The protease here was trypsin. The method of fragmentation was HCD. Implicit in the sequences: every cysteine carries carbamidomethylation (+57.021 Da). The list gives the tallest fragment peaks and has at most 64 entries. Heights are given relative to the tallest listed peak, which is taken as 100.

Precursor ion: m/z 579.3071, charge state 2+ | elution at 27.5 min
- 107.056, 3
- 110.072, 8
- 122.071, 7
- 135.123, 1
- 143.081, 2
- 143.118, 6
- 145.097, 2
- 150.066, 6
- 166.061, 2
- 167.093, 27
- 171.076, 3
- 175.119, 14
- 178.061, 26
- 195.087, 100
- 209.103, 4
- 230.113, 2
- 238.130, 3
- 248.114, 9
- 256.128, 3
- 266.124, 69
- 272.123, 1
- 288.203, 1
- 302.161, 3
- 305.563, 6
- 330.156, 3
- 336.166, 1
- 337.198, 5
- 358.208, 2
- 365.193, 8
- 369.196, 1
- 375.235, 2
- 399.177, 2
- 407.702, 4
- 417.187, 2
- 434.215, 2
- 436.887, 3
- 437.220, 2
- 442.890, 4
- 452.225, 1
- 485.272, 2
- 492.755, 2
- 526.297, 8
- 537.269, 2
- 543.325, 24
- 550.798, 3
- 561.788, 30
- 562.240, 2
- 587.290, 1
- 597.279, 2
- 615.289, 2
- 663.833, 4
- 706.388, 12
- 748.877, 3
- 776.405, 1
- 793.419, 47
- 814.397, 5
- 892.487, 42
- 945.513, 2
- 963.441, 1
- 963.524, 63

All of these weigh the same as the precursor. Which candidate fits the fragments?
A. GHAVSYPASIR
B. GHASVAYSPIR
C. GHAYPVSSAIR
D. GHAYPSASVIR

The peptide is GHAVSYPASIR (A).

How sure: almost certain, 99%
Interpreted peaks:
imm. H: 110.072
a2: 167.093
y1: 175.119
b2: 195.087
HA internal: 209.103
a3: 238.130
b3-18: 248.114
PAS internal: 256.128
b3: 266.124
y2: 288.203
a4: 337.198
y3-17: 358.208
b4: 365.193
y3: 375.235
b5-18: 434.215
b5: 452.225
y5-17: 526.297
y5: 543.325
y10^2+: 550.798
a6: 587.290
b6-18: 597.279
b6: 615.289
y6: 706.388
y7: 793.419
y8: 892.487
y9-18: 945.513
y9: 963.524